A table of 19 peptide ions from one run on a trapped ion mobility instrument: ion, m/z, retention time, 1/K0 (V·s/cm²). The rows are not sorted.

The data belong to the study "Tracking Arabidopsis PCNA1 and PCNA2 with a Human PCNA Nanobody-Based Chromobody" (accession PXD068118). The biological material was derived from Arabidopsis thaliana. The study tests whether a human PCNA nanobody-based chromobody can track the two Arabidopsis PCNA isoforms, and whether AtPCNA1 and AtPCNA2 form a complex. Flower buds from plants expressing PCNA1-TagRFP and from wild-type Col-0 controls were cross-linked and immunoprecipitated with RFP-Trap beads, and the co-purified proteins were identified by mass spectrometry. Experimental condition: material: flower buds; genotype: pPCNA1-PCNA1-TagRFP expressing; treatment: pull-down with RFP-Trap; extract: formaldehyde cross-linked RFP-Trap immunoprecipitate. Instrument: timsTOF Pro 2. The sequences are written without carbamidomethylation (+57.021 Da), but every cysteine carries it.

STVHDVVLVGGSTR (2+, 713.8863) RT 24.7 min; 1/K0 = 1.003
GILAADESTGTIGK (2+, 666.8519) RT 29.5 min; 1/K0 = 0.988
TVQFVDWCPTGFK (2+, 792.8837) RT 66.6 min; 1/K0 = 1.029
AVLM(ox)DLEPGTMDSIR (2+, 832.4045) RT 54.8 min; 1/K0 = 1.083
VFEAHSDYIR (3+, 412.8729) RT 20.4 min; 1/K0 = 0.760
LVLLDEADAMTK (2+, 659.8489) RT 56.0 min; 1/K0 = 0.968
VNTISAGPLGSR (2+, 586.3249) RT 26.5 min; 1/K0 = 0.889
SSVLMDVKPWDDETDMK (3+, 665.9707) RT 52.5 min; 1/K0 = 0.862
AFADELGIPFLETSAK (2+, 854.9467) RT 75.3 min; 1/K0 = 1.083
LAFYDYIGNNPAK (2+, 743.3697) RT 52.7 min; 1/K0 = 1.014
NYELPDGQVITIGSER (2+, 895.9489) RT 54.6 min; 1/K0 = 1.096
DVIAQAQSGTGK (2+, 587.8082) RT 14.7 min; 1/K0 = 0.881
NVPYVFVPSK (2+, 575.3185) RT 46.0 min; 1/K0 = 0.897
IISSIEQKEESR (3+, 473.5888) RT 14.8 min; 1/K0 = 0.806
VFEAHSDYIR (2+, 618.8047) RT 20.5 min; 1/K0 = 0.954
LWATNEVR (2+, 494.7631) RT 25.4 min; 1/K0 = 0.840
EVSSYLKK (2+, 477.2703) RT 14.3 min; 1/K0 = 0.821
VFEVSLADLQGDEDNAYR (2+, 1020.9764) RT 63.0 min; 1/K0 = 1.152
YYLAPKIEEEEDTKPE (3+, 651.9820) RT 31.8 min; 1/K0 = 0.842